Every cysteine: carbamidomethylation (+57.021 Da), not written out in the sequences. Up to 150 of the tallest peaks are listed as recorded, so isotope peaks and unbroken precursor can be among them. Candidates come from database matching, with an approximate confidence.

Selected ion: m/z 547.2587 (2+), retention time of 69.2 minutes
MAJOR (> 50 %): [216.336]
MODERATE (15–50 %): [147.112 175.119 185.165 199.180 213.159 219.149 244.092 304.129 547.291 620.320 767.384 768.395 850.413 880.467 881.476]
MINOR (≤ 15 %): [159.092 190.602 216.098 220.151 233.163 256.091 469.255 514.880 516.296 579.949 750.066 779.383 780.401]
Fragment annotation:
175.119	y1 +R
469.255	y3 +FF
779.383	y5 +YF
850.413	y6 +A
244.092	b2 +NE
216.098	a2
Top hit: NEAYFFFR (0.98)
PTMs: none; Elemental formula: C54H68N12O13; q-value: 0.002; Order not shown by the fragments: N1-E2, Y4-F5

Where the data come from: The sample material stems from Bos taurus. Experimental condition: material: anterior pituitary; time: 21 weeks of age. The protease here was trypsin. Note that the data were acquired on Q Exactive HF with HCD fragmentation.